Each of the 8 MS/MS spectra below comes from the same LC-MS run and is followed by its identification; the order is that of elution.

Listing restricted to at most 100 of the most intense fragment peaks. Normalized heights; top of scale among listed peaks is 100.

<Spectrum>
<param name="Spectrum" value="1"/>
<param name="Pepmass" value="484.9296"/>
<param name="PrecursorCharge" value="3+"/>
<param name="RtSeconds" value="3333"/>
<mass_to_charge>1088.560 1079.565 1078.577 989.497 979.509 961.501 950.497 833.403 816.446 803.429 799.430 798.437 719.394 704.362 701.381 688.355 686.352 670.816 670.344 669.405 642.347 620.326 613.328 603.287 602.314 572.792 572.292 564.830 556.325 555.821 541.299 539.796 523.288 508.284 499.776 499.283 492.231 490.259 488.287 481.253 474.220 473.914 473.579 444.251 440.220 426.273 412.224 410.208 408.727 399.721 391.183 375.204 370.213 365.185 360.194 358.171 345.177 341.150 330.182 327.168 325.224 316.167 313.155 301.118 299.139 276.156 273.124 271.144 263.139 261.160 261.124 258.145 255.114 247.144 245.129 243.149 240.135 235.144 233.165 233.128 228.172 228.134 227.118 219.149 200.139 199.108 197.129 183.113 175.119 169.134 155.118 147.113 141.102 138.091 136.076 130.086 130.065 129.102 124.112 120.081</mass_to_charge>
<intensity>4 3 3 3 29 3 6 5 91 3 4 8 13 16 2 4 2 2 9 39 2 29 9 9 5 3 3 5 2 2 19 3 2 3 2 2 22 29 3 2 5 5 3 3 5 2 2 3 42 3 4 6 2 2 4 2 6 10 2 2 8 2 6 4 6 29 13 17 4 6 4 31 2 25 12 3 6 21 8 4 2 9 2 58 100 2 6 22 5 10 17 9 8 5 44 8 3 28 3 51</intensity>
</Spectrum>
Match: NLFVYPVKTDEK, 0.99
Monoisotopic mass: 1451.7660 Da; From protein: Rieske domain-containing protein (KIW84_025467, A0A9D5BDL3); Location: 168-179; Observed mass: 1451.767 Da; Order not fixed by the main ion series: N1-L2
Labelled peaks:
200.139 → a2
816.446 → y7
219.149 → internal-FV-CO
120.081 → Imm-F
136.076 → Imm-Y
408.727 → y7^2+
258.145 → y2-H2O
620.326 → y5
979.509 → y8
276.156 → y2
490.259 → y8^2+
129.102 → y1-H2O
247.144 → internal-FV
492.231 → y4
235.144 → internal-VY-CO
541.299 → internal-PVKTD
719.394 → y6
169.134 → internal-PV-CO
670.344 → internal-PVKTDE
147.113 → y1
228.134 → b2
613.328 → y10^2+
325.224 → internal-PVK
130.086 → y1-NH3
798.437 → y7-H2O
233.165 → internal-LF-CO
375.204 → b3
345.177 → internal-KTD
197.129 → internal-PV
261.160 → internal-LF
602.314 → y5-H2O
474.220 → y4-H2O
261.124 → internal-YP
263.139 → internal-VY
391.183 → y3
233.128 → internal-YP-CO
360.194 → internal-VYP
539.796 → y9^2+
961.501 → y8-H2O
399.721 → y7-H2O^2+
1078.577 → y9
488.287 → internal-YPVK
410.208 → internal-FVY
481.253 → y8-H2O^2+
523.288 → b9-NH3^2+
327.168 → internal-KTD-H2O
426.273 → internal-PVKT
228.172 → internal-VK
701.381 → y6-H2O

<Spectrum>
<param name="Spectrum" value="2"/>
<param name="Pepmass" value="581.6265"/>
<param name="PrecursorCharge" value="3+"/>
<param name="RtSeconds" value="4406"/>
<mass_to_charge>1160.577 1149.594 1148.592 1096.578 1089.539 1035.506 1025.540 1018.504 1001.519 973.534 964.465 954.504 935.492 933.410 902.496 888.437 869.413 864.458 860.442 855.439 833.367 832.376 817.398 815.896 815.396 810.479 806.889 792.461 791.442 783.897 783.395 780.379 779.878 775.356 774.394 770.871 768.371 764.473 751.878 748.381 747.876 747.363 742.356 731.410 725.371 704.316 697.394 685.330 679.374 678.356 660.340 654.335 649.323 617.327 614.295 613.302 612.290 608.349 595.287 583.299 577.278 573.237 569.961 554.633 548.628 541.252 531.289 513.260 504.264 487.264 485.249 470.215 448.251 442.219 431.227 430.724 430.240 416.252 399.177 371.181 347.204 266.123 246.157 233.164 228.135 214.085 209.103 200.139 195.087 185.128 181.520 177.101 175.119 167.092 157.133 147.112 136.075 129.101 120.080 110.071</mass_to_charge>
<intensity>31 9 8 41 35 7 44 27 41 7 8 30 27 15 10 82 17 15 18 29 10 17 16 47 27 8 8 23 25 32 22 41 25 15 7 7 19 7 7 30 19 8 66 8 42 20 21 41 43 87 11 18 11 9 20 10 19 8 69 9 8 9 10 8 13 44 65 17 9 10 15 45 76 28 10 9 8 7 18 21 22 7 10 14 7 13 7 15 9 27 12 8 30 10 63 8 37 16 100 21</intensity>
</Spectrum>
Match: LAGFGHAAYLFM(ox)TTAR, 0.99
Monoisotopic mass: 1741.8610 Da; From protein: Photosynthetic NDH subunit of subcomplex B 1 (KIW84_076945, A0A9D4VZ51); Location: 213-228; Observed mass: 1741.858 Da; Order not fixed by the main ion series: G3-G5
Labelled peaks:
120.080 → Imm-F
678.356 → y6-CH4SO
888.437 → b9
448.251 → y4
595.287 → y5
742.356 → y6
531.289 → y5-CH4SO
157.133 → a2
815.896 → y15^2+ isotope
1025.540 → y9-CH4SO
725.371 → b8
1096.578 → y10-CH4SO
1001.519 → b10
780.379 → y14^2+ isotope
136.075 → Imm-Y
1089.539 → y9
783.897 → y15-CH4SO^2+ isotope
1160.577 → y10
954.504 → y8-CH4SO
175.119 → y1
748.381 → y14-CH4SO^2+ isotope
855.439 → y7
1018.504 → y8
185.128 → b2
815.396 → y15^2+
779.878 → y14^2+
791.442 → y7-CH4SO
783.395 → y15-CH4SO^2+
347.204 → y3
110.071 → Imm-H
747.876 → y14-CH4SO^2+
860.442 → a9
654.335 → b7
399.177 → internal-GFGH
649.323 → y11^2+
431.227 → y4-NH3
167.092 → internal-GH-CO
246.157 → y2
195.087 → internal-GH
583.299 → b6
617.327 → y11-CH4SO^2+
1149.594 → b11 isotope
577.278 → y5-H2O
806.889 → y15-NH3^2+
430.240 → y4-H2O
1148.592 → b11
266.123 → internal-GHA
209.103 → internal-HA
770.871 → y14-H2O^2+

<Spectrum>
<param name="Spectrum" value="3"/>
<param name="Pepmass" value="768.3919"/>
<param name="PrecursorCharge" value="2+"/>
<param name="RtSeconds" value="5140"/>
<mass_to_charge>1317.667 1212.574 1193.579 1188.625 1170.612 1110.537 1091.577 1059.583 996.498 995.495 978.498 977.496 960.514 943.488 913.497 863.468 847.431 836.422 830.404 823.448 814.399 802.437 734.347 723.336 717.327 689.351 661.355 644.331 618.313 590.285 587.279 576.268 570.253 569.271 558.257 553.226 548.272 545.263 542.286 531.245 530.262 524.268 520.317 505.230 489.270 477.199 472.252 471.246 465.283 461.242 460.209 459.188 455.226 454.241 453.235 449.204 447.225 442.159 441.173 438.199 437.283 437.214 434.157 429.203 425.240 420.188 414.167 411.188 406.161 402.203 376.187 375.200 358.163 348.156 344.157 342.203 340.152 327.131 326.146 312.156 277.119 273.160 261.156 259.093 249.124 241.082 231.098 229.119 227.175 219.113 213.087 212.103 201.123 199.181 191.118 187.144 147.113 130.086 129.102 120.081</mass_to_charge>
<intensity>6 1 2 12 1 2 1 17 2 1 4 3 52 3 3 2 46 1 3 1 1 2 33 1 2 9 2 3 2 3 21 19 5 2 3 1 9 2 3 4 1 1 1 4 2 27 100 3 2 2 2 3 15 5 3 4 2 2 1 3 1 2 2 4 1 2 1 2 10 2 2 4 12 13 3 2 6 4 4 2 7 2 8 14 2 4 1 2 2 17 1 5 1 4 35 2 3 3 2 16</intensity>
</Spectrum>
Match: AFEEVILFDPNNK, 0.99
Monoisotopic mass: 1534.7668 Da; From protein: Tetratricopeptide repeat domain-containing protein pyg7 (KIW84_065046, A0A9D5A6Y0); Location: 283-295; Observed mass: 1534.769 Da; Order not fixed by the main ion series: A1-F2
Labelled peaks:
472.252 → y4
960.514 → y8
847.431 → y7
191.118 → a2
734.347 → y6
477.199 → b4
587.279 → y5
576.268 → b5
219.113 → b2
1059.583 → y9
120.081 → Imm-F
455.226 → y4-NH3
259.093 → internal-EE
348.156 → b3
358.163 → internal-EEV
1188.625 → y10
406.161 → internal-FEE
689.351 → b6
548.272 → a5
261.156 → y2
277.119 → internal-FE
340.152 → internal-EEV-H2O
1317.667 → y11
570.253 → y5-NH3
212.103 → internal-PN
454.241 → y4-H2O
199.181 → internal-IL-CO
241.082 → internal-EE-H2O
505.230 → internal-FEEV
326.146 → internal-PNN
375.200 → y3
449.204 → a4
327.131 → internal-DPN
147.113 → y1
558.257 → b5-H2O
459.188 → b4-H2O
830.404 → y7-NH3
943.488 → y8-NH3
130.086 → y1-NH3
471.246 → internal-EEVI
129.102 → y1-H2O
227.175 → internal-IL
802.437 → b7
717.327 → y6-NH3
569.271 → y5-H2O
249.124 → internal-FE-CO
229.119 → internal-EV
661.355 → a6
342.203 → internal-EVI
489.270 → internal-ILFD
376.187 → internal-LFD
201.123 → internal-EV-CO
441.173 → internal-DPNN
231.098 → internal-EE-CO
1170.612 → y10-H2O
213.087 → internal-DP

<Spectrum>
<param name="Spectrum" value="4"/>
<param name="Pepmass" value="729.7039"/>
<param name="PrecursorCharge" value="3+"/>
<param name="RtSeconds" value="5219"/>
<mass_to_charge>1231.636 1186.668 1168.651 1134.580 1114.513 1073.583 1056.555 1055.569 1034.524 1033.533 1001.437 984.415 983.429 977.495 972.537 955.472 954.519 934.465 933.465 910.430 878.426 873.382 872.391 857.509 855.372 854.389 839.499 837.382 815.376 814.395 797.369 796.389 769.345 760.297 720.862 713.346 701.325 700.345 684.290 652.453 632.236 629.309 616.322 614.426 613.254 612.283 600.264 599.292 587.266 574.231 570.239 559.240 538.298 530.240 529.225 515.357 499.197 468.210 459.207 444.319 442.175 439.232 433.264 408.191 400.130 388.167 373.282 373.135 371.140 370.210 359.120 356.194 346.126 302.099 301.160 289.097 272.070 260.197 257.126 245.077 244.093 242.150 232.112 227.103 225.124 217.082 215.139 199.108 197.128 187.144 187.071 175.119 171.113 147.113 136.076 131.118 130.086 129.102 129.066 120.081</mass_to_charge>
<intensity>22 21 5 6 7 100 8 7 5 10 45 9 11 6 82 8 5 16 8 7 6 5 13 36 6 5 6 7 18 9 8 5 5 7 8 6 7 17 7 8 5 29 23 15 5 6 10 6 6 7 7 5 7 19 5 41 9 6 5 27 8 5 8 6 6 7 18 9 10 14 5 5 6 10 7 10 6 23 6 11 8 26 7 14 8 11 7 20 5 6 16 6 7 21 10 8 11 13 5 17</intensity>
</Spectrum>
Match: LQQC(cam)VADGELTDENVAALLK, 0.99
Monoisotopic mass: 2186.0889 Da; Observed mass: 2186.090 Da; Order not fixed by the main ion series: L1-Q2, E13-N14
Labelled peaks:
1073.583 → y10
972.537 → y9
1001.437 → b9
515.357 → y5
857.509 → y8
629.309 → b5
444.319 → y4
242.150 → b2
260.197 → y2
1186.668 → y11
147.113 → y1
530.240 → b4
373.282 → y3
815.376 → b7
700.345 → b6
187.071 → internal-AD
614.426 → y6
370.210 → b3
872.391 → b8
129.102 → y1-H2O
217.082 → internal-TD
130.086 → y1-NH3
245.077 → internal-DE
983.429 → b9-H2O
302.099 → internal-DGE
289.097 → internal-QC(cam)
373.135 → internal-ADGE
984.415 → b9-NH3
797.369 → b7-H2O
244.093 → internal-EN
1056.555 → y10-NH3
225.124 → b2-NH3
171.113 → internal-VA
215.139 → internal-LT
1114.513 → b10
1055.569 → y10-H2O
388.167 → internal-QC(cam)V
839.499 → y8-H2O
346.126 → internal-TDE
612.283 → b5-NH3
855.372 → b8-NH3
257.126 → internal-QQ
187.144 → y3^2+
356.194 → internal-NVAA
459.207 → internal-ELTD
359.120 → internal-DEN
197.128 → internal-LT-H2O
1168.651 → y11-H2O
954.519 → y9-H2O
854.389 → b8-H2O

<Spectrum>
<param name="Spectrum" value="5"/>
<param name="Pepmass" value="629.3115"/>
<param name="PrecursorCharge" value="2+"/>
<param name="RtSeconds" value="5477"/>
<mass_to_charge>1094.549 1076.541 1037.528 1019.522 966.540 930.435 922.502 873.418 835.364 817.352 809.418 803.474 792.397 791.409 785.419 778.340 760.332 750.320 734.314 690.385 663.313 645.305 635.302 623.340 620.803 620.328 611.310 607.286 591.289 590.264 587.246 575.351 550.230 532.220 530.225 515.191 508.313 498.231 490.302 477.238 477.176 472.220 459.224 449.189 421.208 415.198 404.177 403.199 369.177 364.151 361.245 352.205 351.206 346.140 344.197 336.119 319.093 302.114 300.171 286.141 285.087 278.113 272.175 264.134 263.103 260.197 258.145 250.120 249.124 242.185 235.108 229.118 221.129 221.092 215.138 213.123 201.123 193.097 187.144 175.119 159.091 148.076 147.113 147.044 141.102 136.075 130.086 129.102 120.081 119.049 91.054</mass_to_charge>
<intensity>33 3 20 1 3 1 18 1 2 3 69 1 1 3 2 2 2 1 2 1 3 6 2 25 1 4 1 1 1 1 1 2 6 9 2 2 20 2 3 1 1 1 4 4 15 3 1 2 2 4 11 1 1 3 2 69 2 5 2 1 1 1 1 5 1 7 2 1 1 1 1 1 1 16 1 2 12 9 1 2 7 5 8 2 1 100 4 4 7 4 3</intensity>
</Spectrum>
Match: YGDIWDFTIK, 0.99
Monoisotopic mass: 1256.6077 Da; From protein: Photosynthetic NDH subunit of subcomplex B 5 (KIW84_063254, A0A9D4WB20); Location: 197-206; Observed mass: 1256.608 Da; Order not fixed by the main ion series: none
Labelled peaks:
136.075 → Imm-Y
809.418 → y6
336.119 → b3
1094.549 → y9
623.340 → y5
1037.528 → y8
508.313 → y4
922.502 → y7
221.092 → b2
201.123 → internal-DI-CO
361.245 → y3
193.097 → a2
147.113 → y1
260.197 → y2
120.081 → Imm-F
159.091 → Imm-W
550.230 → internal-WDFT
302.114 → internal-WD
129.102 → y1-H2O
130.086 → y1-NH3
364.151 → internal-DFT
1076.541 → y9-H2O
346.140 → internal-DFT-H2O
791.409 → y6-H2O
415.198 → internal-DIW
490.302 → y4-H2O
530.225 → internal-DIWD
300.171 → internal-IW
286.141 → internal-GDI
472.220 → internal-GDIW
235.108 → internal-DF-CO
229.118 → internal-DI
272.175 → internal-IW-CO
792.397 → y6-NH3
187.144 → internal-TI-CO
1019.522 → y8-H2O
215.138 → internal-TI
263.103 → internal-DF
221.129 → internal-FT-CO
249.124 → internal-FT
620.803 → parent-NH3^2+
242.185 → y2-H2O

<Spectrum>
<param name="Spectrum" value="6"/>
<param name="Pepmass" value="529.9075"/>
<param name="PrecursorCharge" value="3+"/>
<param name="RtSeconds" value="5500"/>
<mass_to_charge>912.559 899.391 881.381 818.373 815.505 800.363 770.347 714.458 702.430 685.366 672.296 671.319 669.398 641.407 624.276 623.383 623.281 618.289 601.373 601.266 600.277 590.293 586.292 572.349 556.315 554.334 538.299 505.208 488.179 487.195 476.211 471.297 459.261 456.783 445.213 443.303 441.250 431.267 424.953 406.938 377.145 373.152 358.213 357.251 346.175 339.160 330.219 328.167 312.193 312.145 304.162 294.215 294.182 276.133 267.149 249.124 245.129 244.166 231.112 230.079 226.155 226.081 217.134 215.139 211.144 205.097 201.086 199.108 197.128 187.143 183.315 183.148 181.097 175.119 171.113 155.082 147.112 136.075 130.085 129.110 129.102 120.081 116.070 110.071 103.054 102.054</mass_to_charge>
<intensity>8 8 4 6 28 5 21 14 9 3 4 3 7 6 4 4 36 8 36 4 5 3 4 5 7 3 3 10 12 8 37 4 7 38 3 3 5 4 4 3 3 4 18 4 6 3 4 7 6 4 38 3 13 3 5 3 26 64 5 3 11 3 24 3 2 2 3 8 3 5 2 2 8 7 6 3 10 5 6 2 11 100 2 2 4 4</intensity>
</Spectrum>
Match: QFNDLAEFFGDER, 0.99
Monoisotopic mass: 1586.7001 Da; From protein: Cytochrome P450 monooxygenase 28 (KIW84_010534, A0A9D4YPN0); Location: 254-266; Observed mass: 1586.701 Da; Order not fixed by the main ion series: Q1-F2, N3-D4, G10-D11
Labelled peaks:
120.081 → Imm-F
304.162 → y2
476.211 → y4
623.281 → y5
770.347 → y6
488.179 → b4-NH3
505.208 → b4
618.289 → b5
487.195 → b4-H2O
899.391 → y7
175.119 → y1
818.373 → b7
800.363 → b7-H2O
600.277 → b5-H2O
672.296 → b6-NH3
881.381 → y7-H2O
312.145 → y5^2+
102.054 → Imm-E
373.152 → b3-NH3
601.266 → b5-NH3
377.145 → internal-FND
671.319 → b6-H2O
590.293 → a5
276.133 → b2

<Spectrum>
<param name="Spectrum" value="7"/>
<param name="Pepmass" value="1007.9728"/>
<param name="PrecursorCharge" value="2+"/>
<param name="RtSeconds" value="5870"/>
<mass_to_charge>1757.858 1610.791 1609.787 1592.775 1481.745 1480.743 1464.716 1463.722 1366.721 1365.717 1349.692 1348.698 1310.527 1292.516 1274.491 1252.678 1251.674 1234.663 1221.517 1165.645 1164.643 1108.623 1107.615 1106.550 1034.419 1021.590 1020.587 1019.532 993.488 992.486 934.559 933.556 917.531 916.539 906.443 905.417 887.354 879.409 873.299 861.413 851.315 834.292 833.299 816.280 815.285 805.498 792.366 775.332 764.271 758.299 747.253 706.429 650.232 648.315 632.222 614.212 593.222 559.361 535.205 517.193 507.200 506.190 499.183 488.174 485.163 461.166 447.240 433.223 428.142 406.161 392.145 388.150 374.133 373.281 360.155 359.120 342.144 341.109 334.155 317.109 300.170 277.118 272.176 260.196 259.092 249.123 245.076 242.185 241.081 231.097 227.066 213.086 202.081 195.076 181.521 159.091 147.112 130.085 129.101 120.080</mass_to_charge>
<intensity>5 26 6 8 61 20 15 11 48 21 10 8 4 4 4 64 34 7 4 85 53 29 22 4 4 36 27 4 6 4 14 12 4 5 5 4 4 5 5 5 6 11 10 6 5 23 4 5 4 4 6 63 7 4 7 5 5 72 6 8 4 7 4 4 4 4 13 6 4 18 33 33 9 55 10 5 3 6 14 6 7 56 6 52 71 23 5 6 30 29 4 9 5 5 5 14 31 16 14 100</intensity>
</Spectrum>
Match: EEFEDNSGSSQVFWLLK, 0.99
Monoisotopic mass: 2013.9320 Da; Observed mass: 2013.931 Da; Order not fixed by the main ion series: none
Labelled peaks:
120.080 → Imm-F
559.361 → y4
259.092 → b2
706.429 → y5
277.118 → internal-EF
373.281 → y3
1164.643 → y10
260.196 → y2
1251.674 → y11
392.145 → internal-FED
388.150 → b3-H2O
147.112 → y1
241.081 → b2-H2O
231.097 → a2
1108.623 → y9 isotope
1020.587 → y8
249.123 → internal-EF-CO
805.498 → y6
1107.615 → y9
1365.717 → y12
1480.743 → y13
406.161 → b3
130.085 → y1-NH3
1464.716 → y13-NH3 isotope
129.101 → y1-H2O
159.091 → Imm-W
334.155 → internal-FW
934.559 → y7 isotope
447.240 → internal-FWL
933.556 → y7
1463.722 → y13-NH3
833.299 → b7-H2O
1349.692 → y12-NH3 isotope
374.133 → internal-DNSG
517.193 → b4-H2O
1348.698 → y12-NH3
300.170 → internal-WL
632.222 → b5-H2O
650.232 → b5
506.190 → internal-FEDN
341.109 → internal-EDN-H2O
433.223 → internal-VFW
317.109 → internal-DNS
535.205 → b4
747.253 → b6-NH3
272.176 → internal-WL-CO
1609.787 → y14
242.185 → y2-H2O
359.120 → internal-EDN
245.076 → internal-ED
202.081 → internal-NS
227.066 → internal-ED-H2O
764.271 → b6

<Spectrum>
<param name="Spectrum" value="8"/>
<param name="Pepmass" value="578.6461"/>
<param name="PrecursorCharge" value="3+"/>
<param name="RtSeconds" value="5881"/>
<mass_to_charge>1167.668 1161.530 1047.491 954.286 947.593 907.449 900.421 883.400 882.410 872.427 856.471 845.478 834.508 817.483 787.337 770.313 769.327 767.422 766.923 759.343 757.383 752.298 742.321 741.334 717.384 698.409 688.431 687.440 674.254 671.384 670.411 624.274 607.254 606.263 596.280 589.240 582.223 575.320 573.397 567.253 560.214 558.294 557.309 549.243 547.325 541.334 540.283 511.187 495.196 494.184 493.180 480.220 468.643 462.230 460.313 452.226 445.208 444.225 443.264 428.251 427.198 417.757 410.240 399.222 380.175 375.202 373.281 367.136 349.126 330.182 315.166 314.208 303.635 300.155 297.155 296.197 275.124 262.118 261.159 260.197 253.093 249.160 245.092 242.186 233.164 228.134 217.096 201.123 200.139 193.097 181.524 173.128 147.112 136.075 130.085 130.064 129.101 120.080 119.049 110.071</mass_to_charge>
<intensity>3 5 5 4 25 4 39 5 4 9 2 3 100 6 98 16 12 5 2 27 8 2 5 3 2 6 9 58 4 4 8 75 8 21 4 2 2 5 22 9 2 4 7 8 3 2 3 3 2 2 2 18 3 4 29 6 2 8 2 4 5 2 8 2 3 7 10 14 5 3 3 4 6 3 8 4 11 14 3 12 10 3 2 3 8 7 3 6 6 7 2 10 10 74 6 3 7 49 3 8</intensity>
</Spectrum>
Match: HDNLSGYLFNISLLK, 0.99
Monoisotopic mass: 1732.9148 Da; From protein: SOUL heme-binding family protein (KIW84_010657, A0A9D5BA31); Location: 112-126; Observed mass: 1732.916 Da; Order not fixed by the main ion series: H1-D2
Labelled peaks:
834.508 → y7
787.337 → b7
624.274 → b6
136.075 → Imm-Y
687.440 → y6
120.080 → Imm-F
900.421 → b8
460.313 → y4
759.343 → a7
947.593 → y8
573.397 → y5
606.263 → b6-H2O
480.220 → b4
770.313 → b7-NH3
367.136 → b3
262.118 → internal-FN
260.197 → y2
769.327 → b7-H2O
275.124 → b5-H2O^2+
173.128 → internal-LS-CO
373.281 → y3
147.112 → y1
253.093 → b2
872.427 → a8
567.253 → b5
110.071 → Imm-H
549.243 → b5-H2O
670.411 → y6-NH3
233.164 → internal-LF-CO
297.155 → internal-NLS-H2O
375.202 → internal-LFN
129.101 → y1-H2O
228.134 → internal-NL
817.483 → y7-NH3
452.226 → a4
200.139 → internal-NL-CO
130.085 → y1-NH3
201.123 → internal-LS
303.635 → b6-H2O^2+
349.126 → b3-H2O
1161.530 → b10
1047.491 → b9
883.400 → b8-NH3
296.197 → internal-ISL-H2O
596.280 → a6
428.251 → internal-NISL
314.208 → internal-ISL
882.410 → b8-H2O
1167.668 → y10
315.166 → internal-NLS
261.159 → internal-LF
242.186 → y2-H2O
417.757 → y7^2+

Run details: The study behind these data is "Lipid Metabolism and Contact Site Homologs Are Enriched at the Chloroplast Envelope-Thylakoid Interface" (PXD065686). This one is from Lathyrus oleraceus. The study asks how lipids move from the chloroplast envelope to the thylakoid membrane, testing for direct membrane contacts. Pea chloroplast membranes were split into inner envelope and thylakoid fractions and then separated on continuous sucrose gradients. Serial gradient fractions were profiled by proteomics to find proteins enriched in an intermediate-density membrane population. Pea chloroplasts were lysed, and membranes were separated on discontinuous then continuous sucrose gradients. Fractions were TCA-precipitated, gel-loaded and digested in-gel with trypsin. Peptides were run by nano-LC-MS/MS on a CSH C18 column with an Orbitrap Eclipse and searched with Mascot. Sample conditions: material: chloroplast membrane fraction; extract: sucrose gradient membrane fraction, in-gel tryptic digest. Digestion was done with trypsin. MS/MS acquired on Orbitrap Eclipse.